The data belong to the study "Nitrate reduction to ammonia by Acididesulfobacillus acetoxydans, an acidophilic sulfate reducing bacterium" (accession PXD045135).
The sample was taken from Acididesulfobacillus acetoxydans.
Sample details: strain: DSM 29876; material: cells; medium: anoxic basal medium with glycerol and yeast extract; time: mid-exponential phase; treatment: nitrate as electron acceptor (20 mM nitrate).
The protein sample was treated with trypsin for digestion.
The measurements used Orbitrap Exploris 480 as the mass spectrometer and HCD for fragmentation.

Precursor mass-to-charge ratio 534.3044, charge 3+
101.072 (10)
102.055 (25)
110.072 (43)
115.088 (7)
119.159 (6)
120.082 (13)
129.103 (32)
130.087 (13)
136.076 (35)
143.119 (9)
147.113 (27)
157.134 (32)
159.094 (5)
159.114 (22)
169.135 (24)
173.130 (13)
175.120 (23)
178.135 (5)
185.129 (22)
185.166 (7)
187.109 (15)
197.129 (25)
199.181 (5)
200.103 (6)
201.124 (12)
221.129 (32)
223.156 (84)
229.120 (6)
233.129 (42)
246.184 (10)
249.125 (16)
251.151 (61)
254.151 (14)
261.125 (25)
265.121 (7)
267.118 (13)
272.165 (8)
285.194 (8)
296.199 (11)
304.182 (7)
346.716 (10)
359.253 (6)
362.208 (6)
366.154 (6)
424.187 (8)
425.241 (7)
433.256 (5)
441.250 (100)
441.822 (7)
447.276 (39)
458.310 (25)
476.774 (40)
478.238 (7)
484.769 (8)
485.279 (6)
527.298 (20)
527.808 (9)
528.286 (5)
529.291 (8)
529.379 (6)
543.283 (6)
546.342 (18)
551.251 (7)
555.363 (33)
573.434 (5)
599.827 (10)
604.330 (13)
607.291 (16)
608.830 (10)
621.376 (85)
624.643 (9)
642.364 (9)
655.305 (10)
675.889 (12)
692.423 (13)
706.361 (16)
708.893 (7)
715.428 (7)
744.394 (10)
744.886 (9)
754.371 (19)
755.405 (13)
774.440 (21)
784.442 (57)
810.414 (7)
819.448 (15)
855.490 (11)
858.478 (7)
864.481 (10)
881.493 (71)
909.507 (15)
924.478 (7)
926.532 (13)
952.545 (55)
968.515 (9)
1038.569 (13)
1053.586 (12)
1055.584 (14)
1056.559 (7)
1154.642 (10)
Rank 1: IASLYTPYHPAVLR
Chance of being right: 99%
Explained intensity: 24%
Bonds covered: 10 of 13
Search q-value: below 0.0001
Observed mass: 1599.891 Da
Peak labels: [(110.072, "Imm-H"), (136.076, "Imm-Y"), (157.134, "a2"), (175.120, "y1"), (185.129, "b2"), (254.151, "b3-H2O"), (272.165, "b3"), (346.716, "y6++"), (458.310, "y4"), (476.774, "y8++"), (527.298, "y9++"), (555.363, "y5"), (599.827, "y10-H2O++"), (608.830, "y10++"), (692.423, "y6"), (708.893, "y12++"), (855.490, "y7"), (952.545, "y8"), (1053.586, "y9")]